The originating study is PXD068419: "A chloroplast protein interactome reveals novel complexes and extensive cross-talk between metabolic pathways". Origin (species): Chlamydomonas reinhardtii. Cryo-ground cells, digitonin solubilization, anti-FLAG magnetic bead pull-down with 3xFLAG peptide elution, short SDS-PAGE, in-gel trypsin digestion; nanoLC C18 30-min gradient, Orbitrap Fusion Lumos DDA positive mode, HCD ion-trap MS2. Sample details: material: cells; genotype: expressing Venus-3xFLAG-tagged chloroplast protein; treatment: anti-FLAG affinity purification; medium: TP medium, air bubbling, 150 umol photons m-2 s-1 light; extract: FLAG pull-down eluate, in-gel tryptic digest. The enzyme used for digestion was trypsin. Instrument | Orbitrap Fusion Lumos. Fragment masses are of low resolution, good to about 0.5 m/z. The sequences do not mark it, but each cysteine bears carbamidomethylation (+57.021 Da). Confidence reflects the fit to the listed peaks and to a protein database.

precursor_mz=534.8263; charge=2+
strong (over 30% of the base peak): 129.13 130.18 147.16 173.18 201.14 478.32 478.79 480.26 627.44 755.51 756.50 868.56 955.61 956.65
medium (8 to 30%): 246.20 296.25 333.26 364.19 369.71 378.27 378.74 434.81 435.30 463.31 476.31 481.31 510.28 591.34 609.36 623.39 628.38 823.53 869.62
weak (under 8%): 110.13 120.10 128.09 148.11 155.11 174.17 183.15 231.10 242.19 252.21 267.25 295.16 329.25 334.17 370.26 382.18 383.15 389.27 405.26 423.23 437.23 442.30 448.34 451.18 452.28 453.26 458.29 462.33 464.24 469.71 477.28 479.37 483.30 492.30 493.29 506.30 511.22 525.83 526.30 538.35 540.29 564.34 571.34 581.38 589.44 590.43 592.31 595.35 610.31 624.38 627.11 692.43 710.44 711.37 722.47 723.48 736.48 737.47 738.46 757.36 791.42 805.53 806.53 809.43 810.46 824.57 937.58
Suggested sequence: ISIKFFSVK
ID confidence: 0.99
Other possibilities: none in contention
Calculated mass: 1067.6379 Da
Error: +0.1 ppm
Bonds covered: 8 of 8
Source protein: Small ribosomal subunit protein uS3c (rps3, Q08365)
Taxon: Chlamydomonas reinhardtii
Precursor neutral mass: 1067.638 Da
What each peak is: {"120.10": "F immonium", "129.13": "y1-H2O", "147.16": "y1", "173.18": "a2", "183.15": "b2-H2O", "201.14": "b2", "246.20": "y2", "296.25": "b3-H2O", "333.26": "y3", "378.27": "y6^2", "434.81": "y7^2", "442.30": "b4", "462.33": "y4-H2O", "463.31": "y4-NH3", "464.24": "y4-NH3 isotope", "478.32": "y8^2", "480.26": "y4", "481.31": "y4 isotope", "571.34": "b5-H2O", "589.44": "b5", "609.36": "y5-H2O", "627.44": "y5", "628.38": "y5 isotope", "736.48": "b6", "737.47": "y6-H2O", "755.51": "y6", "756.50": "y6 isotope", "805.53": "b7-H2O", "823.53": "b7", "824.57": "b7 isotope", "868.56": "y7", "869.62": "y7 isotope", "937.58": "y8-H2O", "955.61": "y8", "956.65": "y8 isotope"}